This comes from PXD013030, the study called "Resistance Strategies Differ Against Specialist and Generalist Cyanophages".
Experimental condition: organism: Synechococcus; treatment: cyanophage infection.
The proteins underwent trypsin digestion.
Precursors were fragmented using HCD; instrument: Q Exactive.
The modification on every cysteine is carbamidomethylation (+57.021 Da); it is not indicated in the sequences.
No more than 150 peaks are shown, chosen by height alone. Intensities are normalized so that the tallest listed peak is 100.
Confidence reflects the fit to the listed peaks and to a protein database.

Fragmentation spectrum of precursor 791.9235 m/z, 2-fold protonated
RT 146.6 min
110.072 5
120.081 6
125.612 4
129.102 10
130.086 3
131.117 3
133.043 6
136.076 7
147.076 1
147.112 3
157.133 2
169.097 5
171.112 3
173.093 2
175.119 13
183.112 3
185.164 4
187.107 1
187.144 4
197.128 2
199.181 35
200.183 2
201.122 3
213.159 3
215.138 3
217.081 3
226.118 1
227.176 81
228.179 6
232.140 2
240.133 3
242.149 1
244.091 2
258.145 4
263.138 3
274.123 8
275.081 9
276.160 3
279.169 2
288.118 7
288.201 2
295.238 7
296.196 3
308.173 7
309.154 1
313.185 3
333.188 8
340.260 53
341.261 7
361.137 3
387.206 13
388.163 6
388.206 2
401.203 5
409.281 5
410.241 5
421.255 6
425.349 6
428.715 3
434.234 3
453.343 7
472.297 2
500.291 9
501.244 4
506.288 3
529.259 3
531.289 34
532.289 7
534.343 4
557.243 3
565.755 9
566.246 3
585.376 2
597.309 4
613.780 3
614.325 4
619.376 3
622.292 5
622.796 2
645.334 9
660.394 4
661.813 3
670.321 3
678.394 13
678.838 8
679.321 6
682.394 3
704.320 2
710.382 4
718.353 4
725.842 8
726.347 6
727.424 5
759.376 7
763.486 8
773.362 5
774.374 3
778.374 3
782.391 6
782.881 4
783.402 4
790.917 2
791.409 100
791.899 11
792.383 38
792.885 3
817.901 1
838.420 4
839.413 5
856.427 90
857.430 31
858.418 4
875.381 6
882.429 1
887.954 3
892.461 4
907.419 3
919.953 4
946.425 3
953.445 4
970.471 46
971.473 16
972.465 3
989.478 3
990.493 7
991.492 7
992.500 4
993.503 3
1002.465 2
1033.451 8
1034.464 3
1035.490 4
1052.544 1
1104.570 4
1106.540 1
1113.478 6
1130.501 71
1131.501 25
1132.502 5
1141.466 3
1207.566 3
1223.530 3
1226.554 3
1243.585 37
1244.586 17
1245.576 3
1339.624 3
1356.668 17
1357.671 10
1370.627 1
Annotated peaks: 175.119 y1; 333.188 y3; 434.234 y4; 531.289 y5; 645.334 y6; 759.376 y7; 856.427 y8; 428.715 y8²⁺; 970.471 y9; 1130.501 y10; 565.755 y10²⁺; 1243.585 y11; 622.292 y11²⁺; 1356.668 y12; 678.838 y12²⁺; 227.176 b2; 340.260 b3; 453.343 b4; 727.424 b6; 838.420 y8-H2O; 953.445 y9-NH3; 1113.478 y10-NH3; 557.243 y10-NH3²⁺; 1226.554 y11-NH3; 613.780 y11-NH3²⁺; 670.321 y12-NH3²⁺; 199.181 a2; 425.349 a4; 274.123 int(LC); 275.081 int(CN); 387.206 int(LLC); 388.163 int(LCN); 500.291 int(LLLC); 133.043 C(cam) immonium; 200.183 a2 iso1; 228.179 b2 iso1; 341.261 b3 iso1; 532.289 y5 iso1; 622.796 y11²⁺ iso1; 857.430 y8 iso1; 971.473 y9 iso1; 1131.501 y10 iso1; 1132.502 y10 iso2; 1244.586 y11 iso1; 1357.671 y12 iso1
Candidates:
- LLLLCNPNNPTGTR [unlikely, 35%]
- LLLICNPNNPTGTR [unlikely, 30%]
- ILLICNPNNPTGTR [unlikely, 30%]
Observed mass: 1581.832 Da